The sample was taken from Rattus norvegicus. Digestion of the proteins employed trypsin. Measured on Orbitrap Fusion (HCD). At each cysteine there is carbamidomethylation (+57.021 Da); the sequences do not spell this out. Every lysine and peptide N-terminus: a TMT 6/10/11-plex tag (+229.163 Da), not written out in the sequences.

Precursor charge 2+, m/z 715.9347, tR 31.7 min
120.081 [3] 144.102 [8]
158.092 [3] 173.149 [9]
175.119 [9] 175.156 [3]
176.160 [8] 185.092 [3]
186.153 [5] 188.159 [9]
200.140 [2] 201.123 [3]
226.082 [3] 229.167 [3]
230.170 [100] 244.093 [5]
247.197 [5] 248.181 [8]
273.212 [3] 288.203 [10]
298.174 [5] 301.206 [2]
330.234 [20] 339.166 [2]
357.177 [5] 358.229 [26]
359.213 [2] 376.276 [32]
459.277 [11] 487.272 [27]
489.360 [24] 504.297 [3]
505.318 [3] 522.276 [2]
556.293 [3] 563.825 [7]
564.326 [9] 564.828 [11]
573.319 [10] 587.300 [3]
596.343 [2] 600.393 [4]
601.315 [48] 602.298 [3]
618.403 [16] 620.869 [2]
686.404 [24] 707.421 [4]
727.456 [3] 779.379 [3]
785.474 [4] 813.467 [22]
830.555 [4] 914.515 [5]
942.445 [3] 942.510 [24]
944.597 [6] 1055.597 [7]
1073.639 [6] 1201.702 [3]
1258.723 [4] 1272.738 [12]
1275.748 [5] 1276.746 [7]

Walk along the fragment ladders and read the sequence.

A precursor at m/z 715.9347 with charge 2+ means a neutral mass of 1429.855 Da.

In the y series, reading runs from the C-terminus and begins at water plus a proton (19.018):
y1 376.276: +357.258 = K(+229.16)
y2 489.360: +113.084 = L/I
y3 618.403: +129.043 = E
y5 830.555: +212.152 = a gap, perhaps L/I + V
y6 944.597: +114.042 = N
y7 1073.639: +129.042 = E
Beyond the last y ion, up to the whole peptide (MH+): 357.22 = Q with the terminal +229.16

b ions read from the N-terminal end; the starting point is a proton (1.007):
b1 358.229: +357.222 = Q with the terminal +229.16
b2 487.272: +129.043 = E
b3 601.315: +114.043 = N
b5 813.467: +212.152 = a gap, perhaps L/I + V
b6 942.510: +129.043 = E
b7 1055.597: +113.087 = L/I
Between the last b ion and the whole peptide (MH+ - H2O): 357.25 = K(+229.16)

So far the sequence reads QEN{212.152}ELK, with masses in place of the unread parts. I and L are not distinguished.

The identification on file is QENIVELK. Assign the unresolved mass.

212.152 Da is IV, whose residues add up to 212.152.
The whole peptide comes to 1429.855 Da, against 1429.855 measured.

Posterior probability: 99%
Assignments: 376.28 y1 | 489.36 y2 | 618.40 y3 | 830.56 y5 | 944.60 y6 | 1073.64 y7 | 358.23 b1 | 487.27 b2 | 601.32 b3 | 813.47 b5 | 942.51 b6 | 1055.60 b7 | 600.39 y3-H2O | 330.23 a1 | 459.28 a2 | 573.32 a3 | 785.47 a5 | 914.52 a6 | 707.42 parent-NH3^2+ | 226.08 internal EN-H2O | 244.09 internal EN | 339.17 internal ENI-H2O | 357.18 internal ENI | 230.17 intact tag